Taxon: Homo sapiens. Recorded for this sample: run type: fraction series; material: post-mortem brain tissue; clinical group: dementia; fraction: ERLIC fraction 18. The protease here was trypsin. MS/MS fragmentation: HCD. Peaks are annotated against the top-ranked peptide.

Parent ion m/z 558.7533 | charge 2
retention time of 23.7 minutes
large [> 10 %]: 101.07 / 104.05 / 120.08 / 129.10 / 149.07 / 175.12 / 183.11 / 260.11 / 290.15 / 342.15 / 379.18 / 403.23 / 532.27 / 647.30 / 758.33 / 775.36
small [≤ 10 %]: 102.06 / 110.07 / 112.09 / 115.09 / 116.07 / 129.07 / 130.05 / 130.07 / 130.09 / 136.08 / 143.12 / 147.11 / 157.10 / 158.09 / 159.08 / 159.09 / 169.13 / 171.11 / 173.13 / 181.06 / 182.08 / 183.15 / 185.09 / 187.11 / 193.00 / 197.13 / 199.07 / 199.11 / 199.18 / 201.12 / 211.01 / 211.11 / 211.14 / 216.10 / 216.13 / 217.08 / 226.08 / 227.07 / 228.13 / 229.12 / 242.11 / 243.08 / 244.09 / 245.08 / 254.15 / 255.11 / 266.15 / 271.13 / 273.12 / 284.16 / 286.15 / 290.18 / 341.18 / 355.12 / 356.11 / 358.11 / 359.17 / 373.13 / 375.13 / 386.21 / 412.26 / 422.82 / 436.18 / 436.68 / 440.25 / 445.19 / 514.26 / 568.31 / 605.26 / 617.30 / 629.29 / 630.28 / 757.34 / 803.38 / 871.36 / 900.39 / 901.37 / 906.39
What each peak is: 175.12 = y1 +R, 290.15 = y2 +D, 403.23 = y3 +L, 532.27 = y4 +E, 647.30 = y5 +D, 775.36 = y6 +Q, 906.39 = y7 +M, 211.11 = b2 +[-17.0265]-QV, 342.15 = b3 +M, 158.09 = y1-NH3, 273.12 = y2-NH3, 386.21 = y3-NH3, 514.26 = y4-H2O, 629.29 = y5-H2O, 630.28 = y5-NH3, 757.34 = y6-H2O, 758.33 = y6-NH3, 379.18 = y6-H2O 2+, 445.19 = y7-NH3 2+, 183.11 = a2, 201.12 = internal LD-CO, 216.10 = internal QD-CO, 217.08 = internal DE-CO, 227.07 = internal DE-H2O, 229.12 = internal LD, 244.09 = internal QD, 245.08 = internal DE, 260.11 = internal MQ, 355.12 = internal QDE-H2O, 359.17 = internal VMQ, 373.13 = internal QDE, 375.13 = internal MQD, 101.07 = imm Q, 102.06 = imm E, 104.05 = imm M, 112.09 = imm R-NH3
Proposed peptide: [-17.0265]-QVMQDELDR (99%)
PTMs: cyclisation to pyroglutamate on the N-terminus; Formula: C45H73N13O18S; Calculated mass: 1115.4917 Da; Error: +0.3 ppm; Explained intensity: 69%; Bonds covered: 7 of 8; Taxon: Homo sapiens; Precursor neutral mass: 1115.492 Da; Residues whose order the peaks leave open: Q1-V2